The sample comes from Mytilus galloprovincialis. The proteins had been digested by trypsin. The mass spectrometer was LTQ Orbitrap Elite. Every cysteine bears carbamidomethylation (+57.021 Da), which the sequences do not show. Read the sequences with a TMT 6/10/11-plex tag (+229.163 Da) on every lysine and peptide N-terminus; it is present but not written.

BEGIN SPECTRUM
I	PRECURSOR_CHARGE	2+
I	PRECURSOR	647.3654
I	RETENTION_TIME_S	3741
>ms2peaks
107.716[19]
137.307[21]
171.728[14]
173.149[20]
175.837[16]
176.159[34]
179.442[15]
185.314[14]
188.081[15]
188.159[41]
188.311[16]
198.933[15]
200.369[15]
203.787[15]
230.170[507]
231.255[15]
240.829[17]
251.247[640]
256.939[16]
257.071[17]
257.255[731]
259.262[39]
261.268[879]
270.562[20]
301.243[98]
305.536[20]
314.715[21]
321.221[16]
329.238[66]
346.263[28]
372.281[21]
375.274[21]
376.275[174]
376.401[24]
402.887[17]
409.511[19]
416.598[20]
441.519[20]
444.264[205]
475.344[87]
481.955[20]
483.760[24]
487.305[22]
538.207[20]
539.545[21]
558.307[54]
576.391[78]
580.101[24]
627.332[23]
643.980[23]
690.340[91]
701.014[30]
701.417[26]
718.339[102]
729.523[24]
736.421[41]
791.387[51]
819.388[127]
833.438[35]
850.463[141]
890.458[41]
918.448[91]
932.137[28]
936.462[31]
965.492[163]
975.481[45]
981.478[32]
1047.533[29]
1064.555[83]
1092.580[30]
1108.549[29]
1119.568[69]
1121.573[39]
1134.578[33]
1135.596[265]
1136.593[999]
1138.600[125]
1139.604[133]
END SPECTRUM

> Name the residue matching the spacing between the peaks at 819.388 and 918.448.
The difference is 99.060, which corresponds to valine (V), residue mass 99.068.

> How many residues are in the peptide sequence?
7 residues.

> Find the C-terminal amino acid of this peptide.
Lysine (K)

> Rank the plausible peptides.
VDNCTVK (99%)

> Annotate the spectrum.
230.17 [tag ion], 301.24 [a1], 329.24 [b1], 376.28 [y1], 444.26 [b2], 475.34 [y2], 558.31 [b3], 576.39 [y3], 690.34 [a4], 718.34 [b4], 736.42 [y4], 791.39 [a5], 819.39 [b5], 833.44 [y5-NH3], 850.46 [y5], 890.46 [a6], 918.45 [b6], 965.49 [y6]